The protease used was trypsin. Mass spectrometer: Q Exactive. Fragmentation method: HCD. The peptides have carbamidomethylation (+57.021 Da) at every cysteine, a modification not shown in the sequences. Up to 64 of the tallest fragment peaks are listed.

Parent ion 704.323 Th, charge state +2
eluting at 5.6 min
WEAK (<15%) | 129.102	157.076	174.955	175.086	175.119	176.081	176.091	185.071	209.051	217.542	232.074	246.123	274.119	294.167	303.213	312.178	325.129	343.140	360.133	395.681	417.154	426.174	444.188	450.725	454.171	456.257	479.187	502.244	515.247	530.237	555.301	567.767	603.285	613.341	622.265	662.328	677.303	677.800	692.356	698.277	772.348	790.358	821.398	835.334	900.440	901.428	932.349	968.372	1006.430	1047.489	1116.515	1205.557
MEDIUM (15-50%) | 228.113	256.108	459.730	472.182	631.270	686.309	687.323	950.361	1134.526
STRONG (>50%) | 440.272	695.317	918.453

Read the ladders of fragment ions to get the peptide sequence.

The precursor appears at m/z 704.323 with charge 2+; its neutral mass is 1406.631 Da.

Stepping through the y ions from the C-terminus, beginning from water plus a proton (19.018):
y2 303.213: +284.195 = perhaps K + R (order unknown)
y3 440.272: +137.059 = H
y4 555.301: +115.029 = D
y5 692.356: +137.055 = H
y6 821.398: +129.042 = E
y7 918.453: +97.055 = P
y8 1047.489: +129.036 = E
y9 1134.526: +87.037 = S
y10 1205.557: +71.031 = A
Remaining mass between the last y ion and MH+: 202.08 = perhaps A + M, or T + T (order unknown)

b series (read from the N-terminus; start 1.007, a proton):
b2 274.119: +273.112 = perhaps C(+57.02) + L/I, or S + W (order unknown)
b ion 968.372: +694.253 = residues left unassigned
Delta mass, final b ion to full peptide (MH+ minus water): 421.26 = residues left unassigned

Combined: <202.08>ASEPEHDH<284.195>. These steps give only the mass of each gap.

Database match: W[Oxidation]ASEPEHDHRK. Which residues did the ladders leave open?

Gap 202.08 -> W[Oxidation] (202.074)
Gap 284.195 -> RK (284.196)
Calculated mass 1406.633 Da; observed 1406.631 Da.

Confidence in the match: 0.90
Peak assignments: y1-18 129.102, a1 175.086, a2 246.123, b2-18 256.108, b2 274.119, int. HR 294.167, y2 303.213, b3-18 343.140, y3 440.272, y7-18^2 450.725, y7^2 459.730, b4-18 472.182, int. PEHD 479.187, y8-18^2 515.247, y4 555.301, y9^2 567.767, y10^2 603.285, b10-18^2 622.265, b10^2 631.270, y5 692.356, p-18^2 695.317, b6-18 698.277, int. PEHDHR 772.348, y6 821.398, b7-18 835.334, y7-18 900.440, y7-17 901.428, y7 918.453, b8-18 950.361, b8 968.372, y8 1047.489, y9-18 1116.515, y9 1134.526, y10 1205.557